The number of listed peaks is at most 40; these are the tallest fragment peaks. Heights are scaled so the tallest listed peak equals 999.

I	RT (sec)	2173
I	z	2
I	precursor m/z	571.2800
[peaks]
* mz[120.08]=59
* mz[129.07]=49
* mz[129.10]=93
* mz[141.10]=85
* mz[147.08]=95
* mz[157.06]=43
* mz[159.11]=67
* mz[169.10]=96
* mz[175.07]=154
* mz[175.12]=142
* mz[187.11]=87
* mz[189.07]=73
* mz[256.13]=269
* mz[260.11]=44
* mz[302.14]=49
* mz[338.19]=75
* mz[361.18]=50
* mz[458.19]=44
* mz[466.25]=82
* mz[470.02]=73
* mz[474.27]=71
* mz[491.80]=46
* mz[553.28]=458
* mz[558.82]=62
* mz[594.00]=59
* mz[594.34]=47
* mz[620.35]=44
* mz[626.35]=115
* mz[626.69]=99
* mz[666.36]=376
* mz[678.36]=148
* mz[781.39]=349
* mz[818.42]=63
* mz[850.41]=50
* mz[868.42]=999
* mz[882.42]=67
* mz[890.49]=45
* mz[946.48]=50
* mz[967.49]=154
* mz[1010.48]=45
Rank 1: SSVSDISQYR - near certain, 99%
Formula: C47H76N14O19
Theoretical neutral mass: 1140.5411 Da
Error: +3.8 ppm
From protein: Epidermal growth factor receptor kinase substrate 8 (EPS8, Q12929)
Residues: 57-66
Organism: Homo sapiens
Observed mass: 1140.545 Da
Ions assigned:
175.12,y_1
338.19,y_2
466.25,y_3
553.28,y_4
666.36,y_5
781.39,y_6
868.42,y_7
967.49,y_8
175.07,b_2
361.18,b_4
850.41,y_7-H2O
157.06,b_2-H2O
256.13,b_3-H2O
458.19,b_5-H2O
147.08,a_2
159.11,SV-CO internal
169.10,SV-H2O internal
187.11,SV internal
302.14,VSD internal

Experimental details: This one is from Homo sapiens. Fragmentation | HCD.